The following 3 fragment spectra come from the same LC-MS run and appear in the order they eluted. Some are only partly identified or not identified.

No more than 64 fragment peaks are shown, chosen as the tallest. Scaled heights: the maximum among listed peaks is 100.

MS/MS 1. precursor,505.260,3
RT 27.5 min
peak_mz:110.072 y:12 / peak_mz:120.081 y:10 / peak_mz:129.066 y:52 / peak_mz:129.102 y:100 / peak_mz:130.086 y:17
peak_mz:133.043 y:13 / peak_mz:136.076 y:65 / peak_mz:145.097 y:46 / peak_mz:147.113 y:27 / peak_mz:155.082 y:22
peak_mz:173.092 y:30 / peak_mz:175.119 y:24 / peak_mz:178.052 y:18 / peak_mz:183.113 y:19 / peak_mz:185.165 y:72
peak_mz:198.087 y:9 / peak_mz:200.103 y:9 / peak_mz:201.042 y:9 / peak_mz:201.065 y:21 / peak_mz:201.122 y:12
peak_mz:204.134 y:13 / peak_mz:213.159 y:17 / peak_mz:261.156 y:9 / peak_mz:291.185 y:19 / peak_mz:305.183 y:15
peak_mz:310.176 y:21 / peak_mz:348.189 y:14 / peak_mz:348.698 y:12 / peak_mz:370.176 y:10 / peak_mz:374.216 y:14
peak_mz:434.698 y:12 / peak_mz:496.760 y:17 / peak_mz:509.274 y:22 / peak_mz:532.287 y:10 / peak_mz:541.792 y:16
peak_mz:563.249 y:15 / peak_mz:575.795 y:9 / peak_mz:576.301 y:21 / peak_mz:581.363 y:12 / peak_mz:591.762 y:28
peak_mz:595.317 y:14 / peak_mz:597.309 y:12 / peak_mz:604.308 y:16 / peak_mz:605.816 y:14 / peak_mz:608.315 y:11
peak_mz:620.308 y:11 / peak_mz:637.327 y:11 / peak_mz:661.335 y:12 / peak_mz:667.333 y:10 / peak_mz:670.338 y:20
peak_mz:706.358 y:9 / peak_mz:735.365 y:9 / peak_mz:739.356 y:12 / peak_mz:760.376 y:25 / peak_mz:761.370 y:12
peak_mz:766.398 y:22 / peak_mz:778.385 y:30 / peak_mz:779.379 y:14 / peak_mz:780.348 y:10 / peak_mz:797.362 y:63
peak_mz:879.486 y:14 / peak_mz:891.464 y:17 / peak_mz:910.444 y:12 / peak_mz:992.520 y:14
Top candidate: TAEQSALDDHLRR via the M+2 peak
Reliability: almost certain, 99%
Order not fixed by the main ion series: T1-A2, S5-D8, H10-R12
Peak annotations:
peak_mz:110.072 y:12 id:imm. H / peak_mz:120.081 y:10 id:unknown / peak_mz:129.066 y:52 id:unknown / peak_mz:129.102 y:100 id:unknown / peak_mz:130.086 y:17 id:unknown
peak_mz:133.043 y:13 id:unknown / peak_mz:136.076 y:65 id:unknown / peak_mz:145.097 y:46 id:a2 / peak_mz:147.113 y:27 id:unknown / peak_mz:155.082 y:22 id:b2-H2O
peak_mz:173.092 y:30 id:b2 / peak_mz:175.119 y:24 id:y1 / peak_mz:178.052 y:18 id:unknown / peak_mz:183.113 y:19 id:unknown / peak_mz:185.165 y:72 id:unknown
peak_mz:198.087 y:9 id:unknown / peak_mz:200.103 y:9 id:unknown / peak_mz:201.042 y:9 id:unknown / peak_mz:201.065 y:21 id:unknown / peak_mz:201.122 y:12 id:unknown
peak_mz:204.134 y:13 id:unknown / peak_mz:213.159 y:17 id:unknown / peak_mz:261.156 y:9 id:unknown / peak_mz:291.185 y:19 id:y4^2 / peak_mz:305.183 y:15 id:unknown
peak_mz:310.176 y:21 id:unknown / peak_mz:348.189 y:14 id:unknown / peak_mz:348.698 y:12 id:y5^2 / peak_mz:370.176 y:10 id:unknown / peak_mz:374.216 y:14 id:unknown
peak_mz:434.698 y:12 id:unknown / peak_mz:496.760 y:17 id:unknown / peak_mz:509.274 y:22 id:unknown / peak_mz:532.287 y:10 id:unknown / peak_mz:541.792 y:16 id:y9^2
peak_mz:563.249 y:15 id:unknown / peak_mz:575.795 y:9 id:unknown / peak_mz:576.301 y:21 id:unknown / peak_mz:581.363 y:12 id:y4 / peak_mz:591.762 y:28 id:unknown
peak_mz:595.317 y:14 id:unknown / peak_mz:597.309 y:12 id:y10-NH3^2 / peak_mz:604.308 y:16 id:unknown / peak_mz:605.816 y:14 id:y10^2 / peak_mz:608.315 y:11 id:unknown
peak_mz:620.308 y:11 id:unknown / peak_mz:637.327 y:11 id:unknown / peak_mz:661.335 y:12 id:y11-H2O^2 / peak_mz:667.333 y:10 id:unknown / peak_mz:670.338 y:20 id:y11^2
peak_mz:706.358 y:9 id:unknown / peak_mz:735.365 y:9 id:unknown / peak_mz:739.356 y:12 id:unknown / peak_mz:760.376 y:25 id:unknown / peak_mz:761.370 y:12 id:unknown
peak_mz:766.398 y:22 id:unknown / peak_mz:778.385 y:30 id:unknown / peak_mz:779.379 y:14 id:unknown / peak_mz:780.348 y:10 id:unknown / peak_mz:797.362 y:63 id:unknown
peak_mz:879.486 y:14 id:unknown / peak_mz:891.464 y:17 id:unknown / peak_mz:910.444 y:12 id:unknown / peak_mz:992.520 y:14 id:unknown

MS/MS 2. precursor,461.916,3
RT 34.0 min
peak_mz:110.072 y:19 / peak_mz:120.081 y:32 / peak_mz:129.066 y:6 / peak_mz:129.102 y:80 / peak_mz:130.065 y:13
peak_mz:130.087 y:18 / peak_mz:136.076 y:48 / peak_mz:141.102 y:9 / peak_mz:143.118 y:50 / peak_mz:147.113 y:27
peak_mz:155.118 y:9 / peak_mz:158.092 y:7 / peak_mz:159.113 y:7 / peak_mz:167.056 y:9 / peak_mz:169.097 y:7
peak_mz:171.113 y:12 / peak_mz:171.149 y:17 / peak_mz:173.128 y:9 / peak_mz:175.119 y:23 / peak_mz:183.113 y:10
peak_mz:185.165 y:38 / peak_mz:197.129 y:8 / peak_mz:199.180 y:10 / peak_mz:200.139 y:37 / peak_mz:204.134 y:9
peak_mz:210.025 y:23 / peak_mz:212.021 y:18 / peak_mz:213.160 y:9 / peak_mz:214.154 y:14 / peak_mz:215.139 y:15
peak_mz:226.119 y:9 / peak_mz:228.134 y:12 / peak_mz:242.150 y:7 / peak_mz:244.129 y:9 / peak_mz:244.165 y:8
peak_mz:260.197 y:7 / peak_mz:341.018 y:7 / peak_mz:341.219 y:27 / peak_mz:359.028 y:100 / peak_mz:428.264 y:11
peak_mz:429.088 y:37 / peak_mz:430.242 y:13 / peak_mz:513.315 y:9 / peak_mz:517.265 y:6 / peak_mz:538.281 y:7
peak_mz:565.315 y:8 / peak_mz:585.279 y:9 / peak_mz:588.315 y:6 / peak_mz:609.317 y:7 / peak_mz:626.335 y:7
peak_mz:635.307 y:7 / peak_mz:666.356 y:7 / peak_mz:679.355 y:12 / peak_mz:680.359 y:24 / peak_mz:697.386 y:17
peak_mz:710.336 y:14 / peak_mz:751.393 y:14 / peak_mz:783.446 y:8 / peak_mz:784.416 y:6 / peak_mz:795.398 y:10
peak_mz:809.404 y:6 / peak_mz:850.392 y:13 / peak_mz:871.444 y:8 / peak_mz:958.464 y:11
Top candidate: VVNLSSSAGH[Carbamidomethyl]LSR
Reliability: less likely, 35%
Peak annotations:
peak_mz:110.072 y:19 id:imm. H / peak_mz:120.081 y:32 id:unknown / peak_mz:129.066 y:6 id:unknown / peak_mz:129.102 y:80 id:unknown / peak_mz:130.065 y:13 id:unknown
peak_mz:130.087 y:18 id:unknown / peak_mz:136.076 y:48 id:unknown / peak_mz:141.102 y:9 id:unknown / peak_mz:143.118 y:50 id:unknown / peak_mz:147.113 y:27 id:unknown
peak_mz:155.118 y:9 id:unknown / peak_mz:158.092 y:7 id:y1-NH3 / peak_mz:159.113 y:7 id:unknown / peak_mz:167.056 y:9 id:unknown / peak_mz:169.097 y:7 id:unknown
peak_mz:171.113 y:12 id:unknown / peak_mz:171.149 y:17 id:a2 / peak_mz:173.128 y:9 id:unknown / peak_mz:175.119 y:23 id:y1 / peak_mz:183.113 y:10 id:unknown
peak_mz:185.165 y:38 id:unknown / peak_mz:197.129 y:8 id:unknown / peak_mz:199.180 y:10 id:unknown / peak_mz:200.139 y:37 id:unknown / peak_mz:204.134 y:9 id:unknown
peak_mz:210.025 y:23 id:unknown / peak_mz:212.021 y:18 id:unknown / peak_mz:213.160 y:9 id:unknown / peak_mz:214.154 y:14 id:unknown / peak_mz:215.139 y:15 id:unknown
peak_mz:226.119 y:9 id:unknown / peak_mz:228.134 y:12 id:unknown / peak_mz:242.150 y:7 id:unknown / peak_mz:244.129 y:9 id:unknown / peak_mz:244.165 y:8 id:unknown
peak_mz:260.197 y:7 id:unknown / peak_mz:341.018 y:7 id:unknown / peak_mz:341.219 y:27 id:unknown / peak_mz:359.028 y:100 id:unknown / peak_mz:428.264 y:11 id:unknown
peak_mz:429.088 y:37 id:unknown / peak_mz:430.242 y:13 id:unknown / peak_mz:513.315 y:9 id:unknown / peak_mz:517.265 y:6 id:unknown / peak_mz:538.281 y:7 id:unknown
peak_mz:565.315 y:8 id:unknown / peak_mz:585.279 y:9 id:unknown / peak_mz:588.315 y:6 id:unknown / peak_mz:609.317 y:7 id:y5-NH3 / peak_mz:626.335 y:7 id:y5
peak_mz:635.307 y:7 id:unknown / peak_mz:666.356 y:7 id:unknown / peak_mz:679.355 y:12 id:y6-H2O / peak_mz:680.359 y:24 id:y6-NH3 / peak_mz:697.386 y:17 id:y6
peak_mz:710.336 y:14 id:unknown / peak_mz:751.393 y:14 id:unknown / peak_mz:783.446 y:8 id:unknown / peak_mz:784.416 y:6 id:y7 / peak_mz:795.398 y:10 id:unknown
peak_mz:809.404 y:6 id:unknown / peak_mz:850.392 y:13 id:unknown / peak_mz:871.444 y:8 id:y8 / peak_mz:958.464 y:11 id:y9

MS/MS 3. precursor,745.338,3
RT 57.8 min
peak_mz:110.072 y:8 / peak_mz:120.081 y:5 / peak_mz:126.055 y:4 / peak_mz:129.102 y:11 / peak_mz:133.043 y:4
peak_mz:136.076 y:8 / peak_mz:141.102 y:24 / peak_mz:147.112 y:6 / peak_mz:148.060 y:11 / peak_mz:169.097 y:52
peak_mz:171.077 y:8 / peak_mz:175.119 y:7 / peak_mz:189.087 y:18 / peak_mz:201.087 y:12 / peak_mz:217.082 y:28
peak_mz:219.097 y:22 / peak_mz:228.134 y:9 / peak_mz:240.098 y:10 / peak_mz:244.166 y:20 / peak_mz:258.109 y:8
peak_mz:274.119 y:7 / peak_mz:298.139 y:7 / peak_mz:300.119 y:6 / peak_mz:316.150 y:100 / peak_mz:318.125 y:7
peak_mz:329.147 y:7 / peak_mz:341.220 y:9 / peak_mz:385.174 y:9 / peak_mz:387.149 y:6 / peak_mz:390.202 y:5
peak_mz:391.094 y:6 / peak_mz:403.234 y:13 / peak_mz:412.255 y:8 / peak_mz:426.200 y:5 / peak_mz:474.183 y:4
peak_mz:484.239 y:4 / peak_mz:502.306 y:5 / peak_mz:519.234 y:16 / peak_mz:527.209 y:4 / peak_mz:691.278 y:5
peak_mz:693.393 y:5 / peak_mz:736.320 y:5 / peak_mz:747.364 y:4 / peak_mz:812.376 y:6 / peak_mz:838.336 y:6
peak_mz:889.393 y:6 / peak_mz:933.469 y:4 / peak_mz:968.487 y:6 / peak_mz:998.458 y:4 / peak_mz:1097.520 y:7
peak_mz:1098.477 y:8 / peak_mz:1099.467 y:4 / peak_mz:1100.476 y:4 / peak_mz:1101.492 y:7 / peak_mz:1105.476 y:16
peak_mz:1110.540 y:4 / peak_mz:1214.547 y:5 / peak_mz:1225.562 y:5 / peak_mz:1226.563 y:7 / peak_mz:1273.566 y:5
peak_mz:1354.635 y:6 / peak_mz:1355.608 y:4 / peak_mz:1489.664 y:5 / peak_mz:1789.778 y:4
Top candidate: SETSSAEDAARPATDVAEQPAE via the M+2 peak
Reliability: highly likely, 90%
Order not fixed by the main ion series: S1-E2, T3-R11, P12-A13, T14-Q19
Peak annotations:
peak_mz:110.072 y:8 id:unknown / peak_mz:120.081 y:5 id:unknown / peak_mz:126.055 y:4 id:unknown / peak_mz:129.102 y:11 id:unknown / peak_mz:133.043 y:4 id:unknown
peak_mz:136.076 y:8 id:unknown / peak_mz:141.102 y:24 id:int(PA-CO) / peak_mz:147.112 y:6 id:unknown / peak_mz:148.060 y:11 id:y1 / peak_mz:169.097 y:52 id:int(PA)
peak_mz:171.077 y:8 id:unknown / peak_mz:175.119 y:7 id:unknown / peak_mz:189.087 y:18 id:a2 / peak_mz:201.087 y:12 id:y2-H2O / peak_mz:217.082 y:28 id:b2
peak_mz:219.097 y:22 id:y2 / peak_mz:228.134 y:9 id:unknown / peak_mz:240.098 y:10 id:int(EQ-H2O) / peak_mz:244.166 y:20 id:unknown / peak_mz:258.109 y:8 id:int(EQ)
peak_mz:274.119 y:7 id:unknown / peak_mz:298.139 y:7 id:y3-H2O / peak_mz:300.119 y:6 id:b3-H2O / peak_mz:316.150 y:100 id:y3 / peak_mz:318.125 y:7 id:unknown
peak_mz:329.147 y:7 id:int(AEQ) / peak_mz:341.220 y:9 id:unknown / peak_mz:385.174 y:9 id:int(PATD) / peak_mz:387.149 y:6 id:b4-H2O / peak_mz:390.202 y:5 id:unknown
peak_mz:391.094 y:6 id:unknown / peak_mz:403.234 y:13 id:unknown / peak_mz:412.255 y:8 id:unknown / peak_mz:426.200 y:5 id:y4-H2O / peak_mz:474.183 y:4 id:b5-H2O
peak_mz:484.239 y:4 id:int(PATDV) / peak_mz:502.306 y:5 id:unknown / peak_mz:519.234 y:16 id:unknown / peak_mz:527.209 y:4 id:unknown / peak_mz:691.278 y:5 id:unknown
peak_mz:693.393 y:5 id:unknown / peak_mz:736.320 y:5 id:b15-H2O^2 / peak_mz:747.364 y:4 id:unknown / peak_mz:812.376 y:6 id:unknown / peak_mz:838.336 y:6 id:unknown
peak_mz:889.393 y:6 id:unknown / peak_mz:933.469 y:4 id:unknown / peak_mz:968.487 y:6 id:unknown / peak_mz:998.458 y:4 id:unknown / peak_mz:1097.520 y:7 id:unknown
peak_mz:1098.477 y:8 id:unknown / peak_mz:1099.467 y:4 id:unknown / peak_mz:1100.476 y:4 id:unknown / peak_mz:1101.492 y:7 id:unknown / peak_mz:1105.476 y:16 id:b11
peak_mz:1110.540 y:4 id:unknown / peak_mz:1214.547 y:5 id:unknown / peak_mz:1225.562 y:5 id:unknown / peak_mz:1226.563 y:7 id:unknown / peak_mz:1273.566 y:5 id:b13
peak_mz:1354.635 y:6 id:unknown / peak_mz:1355.608 y:4 id:unknown / peak_mz:1489.664 y:5 id:unknown / peak_mz:1789.778 y:4 id:unknown

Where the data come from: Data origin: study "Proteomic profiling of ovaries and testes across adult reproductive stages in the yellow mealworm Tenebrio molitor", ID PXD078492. The sample originates from Tenebrio molitor. Gonad proteins digested to peptides; EASY-nLC 1200 with C18 trap and 15 cm analytical column, 120-min gradient, Q Exactive HF, data-dependent acquisition. Conditions of this sample: material: ovary; time: 1 days post-eclosion. Enzyme used for proteolysis: trypsin. Data were collected with HCD fragmentation on Q Exactive HF.